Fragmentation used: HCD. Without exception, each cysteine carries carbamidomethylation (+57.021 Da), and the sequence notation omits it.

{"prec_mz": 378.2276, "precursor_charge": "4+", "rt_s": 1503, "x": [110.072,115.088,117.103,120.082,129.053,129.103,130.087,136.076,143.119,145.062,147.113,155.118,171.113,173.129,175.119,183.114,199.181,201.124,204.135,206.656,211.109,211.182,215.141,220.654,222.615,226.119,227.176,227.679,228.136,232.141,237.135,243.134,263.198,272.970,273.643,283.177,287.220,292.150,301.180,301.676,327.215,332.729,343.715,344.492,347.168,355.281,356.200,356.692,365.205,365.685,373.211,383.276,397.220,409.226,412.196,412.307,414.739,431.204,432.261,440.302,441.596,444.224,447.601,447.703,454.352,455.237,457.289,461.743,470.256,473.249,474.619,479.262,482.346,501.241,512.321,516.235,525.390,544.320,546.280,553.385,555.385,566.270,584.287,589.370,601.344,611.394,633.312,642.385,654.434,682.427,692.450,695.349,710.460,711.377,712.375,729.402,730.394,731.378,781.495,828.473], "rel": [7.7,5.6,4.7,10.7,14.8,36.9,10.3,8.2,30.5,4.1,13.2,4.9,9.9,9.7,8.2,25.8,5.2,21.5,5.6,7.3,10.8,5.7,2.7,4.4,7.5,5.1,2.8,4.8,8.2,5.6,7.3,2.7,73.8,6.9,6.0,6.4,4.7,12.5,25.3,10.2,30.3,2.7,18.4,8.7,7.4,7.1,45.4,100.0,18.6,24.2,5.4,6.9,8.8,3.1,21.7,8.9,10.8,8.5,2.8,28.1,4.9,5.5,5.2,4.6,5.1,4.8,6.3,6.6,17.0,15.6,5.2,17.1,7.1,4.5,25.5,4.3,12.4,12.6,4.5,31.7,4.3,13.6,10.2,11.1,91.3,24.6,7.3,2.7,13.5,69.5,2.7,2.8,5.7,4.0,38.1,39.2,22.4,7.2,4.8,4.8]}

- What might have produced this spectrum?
  1. IGRLLEVQGSRPGK [0.99]

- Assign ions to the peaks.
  {"y7-NH3++": 356.692, "y6": 601.344, "b6": 682.427, "y7-H2O++": 356.200, "y7": 729.402, "y7-NH3": 712.375, "y1-H2O": 129.103, "b5": 553.385, "a2": 143.119, "b3": 327.215, "b4": 440.302, "RLLE internal": 512.321, "y7++": 365.205, "y9++": 479.262, "y9-H2O++": 470.256, "a6": 654.434, "y1": 147.113, "y5": 544.320, "a5": 525.390, "y8++": 414.739, "y1-NH3": 130.087, "b2": 171.113, "a4": 412.307, "VQ internal": 228.136, "RLL internal": 383.276, "y3-H2O": 283.177, "y4": 457.289, "y2": 204.135, "LL-CO internal": 199.181, "y8": 828.473, "b7": 781.495, "b4++": 220.654, "GS internal": 145.062, "LL internal": 227.176, "LE internal": 243.134, "LE-CO internal": 215.141}

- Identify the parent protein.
  Serine/threonine-protein phosphatase PP1-alpha catalytic subunit (PPP1CA, P62136), residues 13 to 26.

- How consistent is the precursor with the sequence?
  Theoretical m/z = 378.2270, thus error = +1.7 ppm.